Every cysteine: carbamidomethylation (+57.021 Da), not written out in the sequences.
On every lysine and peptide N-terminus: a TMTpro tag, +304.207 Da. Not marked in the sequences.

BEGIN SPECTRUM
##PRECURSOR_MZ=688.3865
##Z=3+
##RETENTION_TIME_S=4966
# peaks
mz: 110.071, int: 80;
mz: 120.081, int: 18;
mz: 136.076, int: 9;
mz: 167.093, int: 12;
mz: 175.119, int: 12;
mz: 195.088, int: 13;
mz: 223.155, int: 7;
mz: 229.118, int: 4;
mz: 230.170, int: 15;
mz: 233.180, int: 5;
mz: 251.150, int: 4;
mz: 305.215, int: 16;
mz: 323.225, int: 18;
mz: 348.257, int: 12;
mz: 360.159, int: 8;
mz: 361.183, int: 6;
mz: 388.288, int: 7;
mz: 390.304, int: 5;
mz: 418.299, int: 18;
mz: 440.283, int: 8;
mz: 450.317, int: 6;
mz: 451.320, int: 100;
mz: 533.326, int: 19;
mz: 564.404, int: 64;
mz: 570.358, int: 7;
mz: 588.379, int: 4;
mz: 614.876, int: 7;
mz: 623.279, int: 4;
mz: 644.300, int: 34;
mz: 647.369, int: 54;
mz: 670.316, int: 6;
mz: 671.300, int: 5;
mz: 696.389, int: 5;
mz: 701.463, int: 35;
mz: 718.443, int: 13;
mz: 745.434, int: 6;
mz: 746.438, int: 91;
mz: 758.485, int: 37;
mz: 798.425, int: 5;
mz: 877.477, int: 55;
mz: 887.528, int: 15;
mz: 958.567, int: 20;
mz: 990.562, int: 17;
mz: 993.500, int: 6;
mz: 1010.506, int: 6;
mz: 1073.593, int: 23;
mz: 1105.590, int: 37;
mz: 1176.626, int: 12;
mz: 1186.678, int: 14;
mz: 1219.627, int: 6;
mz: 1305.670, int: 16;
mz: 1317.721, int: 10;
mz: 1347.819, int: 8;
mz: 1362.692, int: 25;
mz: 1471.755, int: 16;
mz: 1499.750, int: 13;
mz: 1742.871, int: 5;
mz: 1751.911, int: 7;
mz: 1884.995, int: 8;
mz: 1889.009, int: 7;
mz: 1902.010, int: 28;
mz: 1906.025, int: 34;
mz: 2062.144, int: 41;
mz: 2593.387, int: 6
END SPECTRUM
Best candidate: LDNVMLDAEGHIK
Confidence in the match: 99%
Molecular formula: C78[13C]14H153N19[15N]4O27S
Precursor error: -0.1 ppm
Explained intensity: 70%
Backbone bonds with an ion: 12 of 12
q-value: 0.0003
Protein's organism: Rattus norvegicus
Precursor neutral mass: 2062.138 Da
Fragment annotation:
110.071	immonium H
167.093	internal GH-CO
195.088	internal GH
223.155	internal HI-CO
229.118	internal LD
251.150	internal HI
305.215	intact tag
360.159	internal MLD
390.304	a1
418.299	b1
451.320	y1
533.326	b2
564.404	y2
647.369	b3
701.463	y3
718.443	a4
746.438	b4
758.485	y4
877.477	b5
887.528	y5
958.567	y6
990.562	b6
1073.593	y7
1105.590	b7
1176.626	b8
1186.678	y8
1305.670	b9
1317.721	y9
1362.692	b10
1471.755	a11
1499.750	b11

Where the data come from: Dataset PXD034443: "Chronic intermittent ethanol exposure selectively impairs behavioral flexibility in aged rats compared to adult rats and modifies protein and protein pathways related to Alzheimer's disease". The sample material stems from Rattus norvegicus. Experimental condition: material: hippocampus; time: young adult (8 weeks old at start); tmt mix: ethanol gavage and water gavage rats; fraction: 4. The protein sample was treated with trypsin for digestion. For these measurements the instrument was Q Exactive HF.